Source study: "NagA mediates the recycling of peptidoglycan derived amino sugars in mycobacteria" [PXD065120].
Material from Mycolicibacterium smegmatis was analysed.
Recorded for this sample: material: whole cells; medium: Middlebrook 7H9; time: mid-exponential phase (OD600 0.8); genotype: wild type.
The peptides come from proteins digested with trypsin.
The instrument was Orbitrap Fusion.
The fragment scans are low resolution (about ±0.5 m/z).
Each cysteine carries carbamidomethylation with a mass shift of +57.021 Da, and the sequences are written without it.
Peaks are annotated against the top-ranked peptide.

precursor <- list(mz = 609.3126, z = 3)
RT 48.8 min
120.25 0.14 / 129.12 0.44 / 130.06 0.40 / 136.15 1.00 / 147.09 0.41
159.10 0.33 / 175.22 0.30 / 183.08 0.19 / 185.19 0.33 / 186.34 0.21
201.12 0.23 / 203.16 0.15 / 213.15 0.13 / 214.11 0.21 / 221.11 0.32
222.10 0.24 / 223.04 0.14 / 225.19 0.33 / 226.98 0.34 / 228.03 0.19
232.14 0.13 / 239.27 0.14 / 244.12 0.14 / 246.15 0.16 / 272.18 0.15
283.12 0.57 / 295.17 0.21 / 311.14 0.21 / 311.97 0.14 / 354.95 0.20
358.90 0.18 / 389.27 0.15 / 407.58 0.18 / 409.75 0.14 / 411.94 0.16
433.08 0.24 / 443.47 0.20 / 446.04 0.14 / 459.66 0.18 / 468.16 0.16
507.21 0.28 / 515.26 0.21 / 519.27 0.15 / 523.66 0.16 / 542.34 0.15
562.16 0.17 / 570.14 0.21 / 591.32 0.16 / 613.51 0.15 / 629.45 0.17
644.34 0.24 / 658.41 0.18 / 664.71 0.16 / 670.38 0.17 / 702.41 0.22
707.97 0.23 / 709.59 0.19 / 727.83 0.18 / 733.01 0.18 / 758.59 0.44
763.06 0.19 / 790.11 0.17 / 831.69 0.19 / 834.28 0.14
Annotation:
ion	m/z
Imm-F	120.25
y1-H2O	129.12
Imm-Y	136.15
y1	147.09
Imm-W	159.10
y2	246.15
a2	283.12
b2	311.14
y10 2+	515.26
b11 2+	591.32
y14 2+	707.97
y15 2+	758.59
Match: YFTATGRPTGEWAAAVK - firm, 99%
Modifications: none | Matched intensity: 30% | Backbone bonds with an ion: 6 of 16 | Protein: YhaN AAA domain-containing protein (MSMEG_5002, A0R266) | Protein's organism: Mycolicibacterium smegmatis